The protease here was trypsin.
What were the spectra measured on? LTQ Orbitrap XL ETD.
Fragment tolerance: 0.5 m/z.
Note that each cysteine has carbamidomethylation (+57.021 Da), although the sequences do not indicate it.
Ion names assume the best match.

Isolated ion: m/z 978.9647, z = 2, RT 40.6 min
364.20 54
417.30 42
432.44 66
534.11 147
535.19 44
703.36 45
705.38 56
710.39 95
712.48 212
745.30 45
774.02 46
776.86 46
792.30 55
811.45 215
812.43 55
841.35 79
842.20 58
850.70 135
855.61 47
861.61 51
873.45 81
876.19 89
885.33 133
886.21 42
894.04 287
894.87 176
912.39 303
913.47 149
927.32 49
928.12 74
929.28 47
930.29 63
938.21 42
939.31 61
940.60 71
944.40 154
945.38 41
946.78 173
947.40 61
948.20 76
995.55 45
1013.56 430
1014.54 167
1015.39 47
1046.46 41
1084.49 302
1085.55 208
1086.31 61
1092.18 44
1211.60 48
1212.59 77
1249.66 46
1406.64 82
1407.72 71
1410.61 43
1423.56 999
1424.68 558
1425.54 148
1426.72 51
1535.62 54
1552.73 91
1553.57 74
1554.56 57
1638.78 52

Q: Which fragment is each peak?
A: y6 710.39 | y7 +T 811.45 | y8 +T 912.39 | y9 +T 1013.56 | y10 +A 1084.49 | y11 +Q 1212.59 | y13 +PN 1423.56 | y13²⁺ 712.48 | y14 +E 1552.73 | y14²⁺ 776.86 | y15²⁺ +M[Oxidation] 850.70 | y16²⁺ +S 894.04 | b5 534.11 | b7 +PN 745.30 | b8 +Q 873.45 | b9 +A 944.40 | b13 1410.61 | b15 +DL 1638.78 | y9-H2O 995.55 | y13-NH3 1406.64 | y13-H2O²⁺ 703.36 | y14-NH3 1535.62 | b9-NH3 927.32 | b5+i 535.19 | y7+i 812.43 | y8+i 913.47 | b9+i 945.38 | y9+i 1014.54 | y10+i 1085.55 | y13-NH3+i 1407.72 | y13+i 1424.68 | y14+i 1553.57

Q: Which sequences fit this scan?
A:
1. AVSM[Oxidation]EPNQATTTYDLTAK [high, 99%]

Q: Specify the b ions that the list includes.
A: b5, b7, b8, b9, b13 and b15.

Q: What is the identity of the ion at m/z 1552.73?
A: m/z 1552.73 is due to y14, that is, the last 14 residues (EPNQATTTYDLTAK), charge 1+.

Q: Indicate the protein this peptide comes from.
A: Ribosomal protein L13 (TCDM_02783, V5B599), residues 330 to 347.

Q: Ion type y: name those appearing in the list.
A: y6, y7, y8, y9, y10, y11, y13, y14, y15 and y16.